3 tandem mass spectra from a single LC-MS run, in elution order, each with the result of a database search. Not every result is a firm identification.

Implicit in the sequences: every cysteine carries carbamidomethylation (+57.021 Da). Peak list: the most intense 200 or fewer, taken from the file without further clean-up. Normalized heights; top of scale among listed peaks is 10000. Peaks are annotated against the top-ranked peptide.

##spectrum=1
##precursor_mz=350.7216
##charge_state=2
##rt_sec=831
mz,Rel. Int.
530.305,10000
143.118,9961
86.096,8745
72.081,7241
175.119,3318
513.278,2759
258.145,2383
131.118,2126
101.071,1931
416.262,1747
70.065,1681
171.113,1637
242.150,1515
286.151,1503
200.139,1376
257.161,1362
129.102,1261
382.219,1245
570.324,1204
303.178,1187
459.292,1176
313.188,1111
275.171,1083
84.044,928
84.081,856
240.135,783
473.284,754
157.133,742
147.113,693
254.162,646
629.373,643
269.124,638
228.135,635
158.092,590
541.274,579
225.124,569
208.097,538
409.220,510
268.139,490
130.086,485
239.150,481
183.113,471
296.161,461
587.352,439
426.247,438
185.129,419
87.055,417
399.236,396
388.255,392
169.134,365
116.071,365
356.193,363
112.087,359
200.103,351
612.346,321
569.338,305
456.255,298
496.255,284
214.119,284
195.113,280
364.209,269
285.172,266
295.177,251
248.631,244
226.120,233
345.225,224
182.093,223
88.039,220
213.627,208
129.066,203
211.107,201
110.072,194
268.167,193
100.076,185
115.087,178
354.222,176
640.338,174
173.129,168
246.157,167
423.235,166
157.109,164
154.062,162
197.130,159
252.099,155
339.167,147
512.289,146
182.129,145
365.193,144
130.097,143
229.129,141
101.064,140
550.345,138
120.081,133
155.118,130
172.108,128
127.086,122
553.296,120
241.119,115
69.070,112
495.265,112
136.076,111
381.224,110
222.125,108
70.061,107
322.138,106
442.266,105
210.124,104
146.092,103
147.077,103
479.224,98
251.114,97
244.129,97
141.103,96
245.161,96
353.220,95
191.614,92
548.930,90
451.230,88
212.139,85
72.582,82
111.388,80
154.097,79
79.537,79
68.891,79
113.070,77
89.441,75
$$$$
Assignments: -
Shortlist: no confident match

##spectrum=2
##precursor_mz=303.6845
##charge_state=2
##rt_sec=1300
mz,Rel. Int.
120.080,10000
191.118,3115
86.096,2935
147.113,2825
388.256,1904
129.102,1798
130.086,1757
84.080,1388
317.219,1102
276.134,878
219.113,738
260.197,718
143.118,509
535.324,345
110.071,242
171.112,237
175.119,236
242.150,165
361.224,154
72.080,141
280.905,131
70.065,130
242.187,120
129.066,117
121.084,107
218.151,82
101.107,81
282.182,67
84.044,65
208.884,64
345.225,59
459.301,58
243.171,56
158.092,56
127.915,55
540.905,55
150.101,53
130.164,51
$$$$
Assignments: -
Shortlist: no reliable match

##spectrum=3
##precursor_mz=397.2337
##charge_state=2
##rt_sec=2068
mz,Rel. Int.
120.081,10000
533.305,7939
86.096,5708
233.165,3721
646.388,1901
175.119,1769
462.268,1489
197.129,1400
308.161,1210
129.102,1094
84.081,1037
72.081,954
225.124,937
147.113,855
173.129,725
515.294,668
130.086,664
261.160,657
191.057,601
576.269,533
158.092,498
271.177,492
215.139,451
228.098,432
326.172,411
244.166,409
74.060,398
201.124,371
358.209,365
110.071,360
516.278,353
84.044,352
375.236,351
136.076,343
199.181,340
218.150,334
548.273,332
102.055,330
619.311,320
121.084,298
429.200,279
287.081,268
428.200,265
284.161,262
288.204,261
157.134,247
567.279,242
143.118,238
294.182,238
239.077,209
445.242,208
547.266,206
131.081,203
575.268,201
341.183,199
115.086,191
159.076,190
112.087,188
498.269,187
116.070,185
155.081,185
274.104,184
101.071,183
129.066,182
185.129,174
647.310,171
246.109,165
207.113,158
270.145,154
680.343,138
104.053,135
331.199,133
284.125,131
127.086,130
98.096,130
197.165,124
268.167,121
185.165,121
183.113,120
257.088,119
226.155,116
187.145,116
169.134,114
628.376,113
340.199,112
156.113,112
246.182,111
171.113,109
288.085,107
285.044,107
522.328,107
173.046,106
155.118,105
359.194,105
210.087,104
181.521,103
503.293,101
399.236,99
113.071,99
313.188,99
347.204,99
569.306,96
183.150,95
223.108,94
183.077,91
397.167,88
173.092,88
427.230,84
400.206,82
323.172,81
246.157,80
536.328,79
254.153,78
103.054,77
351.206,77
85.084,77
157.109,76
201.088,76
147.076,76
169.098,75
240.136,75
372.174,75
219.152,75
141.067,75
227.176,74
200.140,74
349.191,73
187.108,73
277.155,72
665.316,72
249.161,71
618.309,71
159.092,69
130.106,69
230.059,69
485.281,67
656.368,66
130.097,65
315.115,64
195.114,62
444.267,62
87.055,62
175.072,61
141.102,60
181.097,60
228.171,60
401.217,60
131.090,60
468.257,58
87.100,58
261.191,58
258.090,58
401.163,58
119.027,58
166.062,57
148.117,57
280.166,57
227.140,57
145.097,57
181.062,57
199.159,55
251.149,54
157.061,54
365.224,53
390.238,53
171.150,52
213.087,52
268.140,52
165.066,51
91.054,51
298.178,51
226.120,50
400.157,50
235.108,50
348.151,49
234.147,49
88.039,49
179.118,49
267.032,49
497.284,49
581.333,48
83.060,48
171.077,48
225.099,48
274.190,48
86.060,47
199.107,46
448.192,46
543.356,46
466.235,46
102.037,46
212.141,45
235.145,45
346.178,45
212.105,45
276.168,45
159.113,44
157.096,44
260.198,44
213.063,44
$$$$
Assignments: imm L/I at 86.096 | imm L/I M+1 at 87.100 | imm R-NH3 at 112.087 | imm F at 120.081 | imm F M+1 at 121.084 | internal AS-CO at 131.081 | internal AS-H2O at 141.067 | internal SS-CO at 147.076 | internal SS-H2O at 157.061 | y1-H2O at 157.109 | internal LA-CO at 157.134 | y1-NH3 at 158.092 | internal AS at 159.076 | internal SL-CO at 173.129 | internal SS at 175.072 | y1 at 175.119 | internal SL-H2O at 183.113 | internal LA at 185.129 | internal SL at 201.124 | internal ASS-H2O at 228.098 | a2 at 233.165 | internal ASS at 246.109 | b2 at 261.160 | y2-NH3 at 271.177 | y2 at 288.204 | y3-NH3 at 358.209 | internal LASS at 359.194 | y3 at 375.236 | b4-H2O at 401.217 | y4-NH3 at 445.242 | y4 at 462.268 | y5-H2O at 515.294 | y5-NH3 at 516.278 | y5 at 533.305 | y6-H2O at 628.376 | y6 at 646.388
Shortlist:
  FLASSLR: very high
Source protein: Transmembrane protein (TGME49_272390, S8G9X7)

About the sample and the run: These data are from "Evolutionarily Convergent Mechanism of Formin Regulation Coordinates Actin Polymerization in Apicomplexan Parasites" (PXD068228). The sample was sourced from Toxoplasma gondii ME49. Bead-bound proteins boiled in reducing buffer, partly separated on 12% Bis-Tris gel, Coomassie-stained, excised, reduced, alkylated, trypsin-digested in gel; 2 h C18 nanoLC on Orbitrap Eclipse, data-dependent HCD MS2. The sample: strain: ME49; extract: in-gel tryptic digest. Digested with trypsin. Mass spectrometer: Orbitrap Eclipse.